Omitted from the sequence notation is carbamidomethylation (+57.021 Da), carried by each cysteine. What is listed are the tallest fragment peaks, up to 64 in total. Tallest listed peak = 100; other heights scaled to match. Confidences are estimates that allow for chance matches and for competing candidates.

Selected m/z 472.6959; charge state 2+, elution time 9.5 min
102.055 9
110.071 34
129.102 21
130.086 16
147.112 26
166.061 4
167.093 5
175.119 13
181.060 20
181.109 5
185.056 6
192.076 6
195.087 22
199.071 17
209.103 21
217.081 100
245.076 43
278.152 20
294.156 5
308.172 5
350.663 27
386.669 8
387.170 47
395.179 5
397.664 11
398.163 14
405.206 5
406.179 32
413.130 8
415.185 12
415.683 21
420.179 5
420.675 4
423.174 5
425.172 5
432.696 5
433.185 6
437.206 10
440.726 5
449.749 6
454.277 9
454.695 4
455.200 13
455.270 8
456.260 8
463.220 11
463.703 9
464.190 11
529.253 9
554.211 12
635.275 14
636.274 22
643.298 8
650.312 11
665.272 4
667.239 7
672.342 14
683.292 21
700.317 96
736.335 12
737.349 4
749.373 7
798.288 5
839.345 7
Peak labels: a2 = 217.08, y6 = 700.32, b2 = 245.08, H immonium = 110.07, y7-H2O++ = 406.18, y6++ = 350.66, y1 = 147.11, y6-NH3 = 683.29, y1-H2O = 129.10, y2 = 278.15, y1-NH3 = 130.09, y7++ = 415.19, y4 = 529.25, E immonium = 102.06, y5 = 643.30, b6 = 667.24, internal-GNNH = 423.17, b7 = 798.29
Interpretation: DEGNNHMK, 99%
Calculated monoisotopic mass: 943.3818 Da
Intensity explained: 51%
Backbone bonds with an ion: 6 of 7
Protein: Small glutamine-rich tetratricopeptide repeat-containing protein beta (SGTB, Q96EQ0)
Protein's organism: Homo sapiens
Measured neutral mass: 943.377 Da
Order not fixed by the main ion series: N5-H6

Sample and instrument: This one is from Homo sapiens. Sample conditions: material: cell line; strain: 59M. Peptides were generated by digestion with trypsin. Dissociation method: HCD.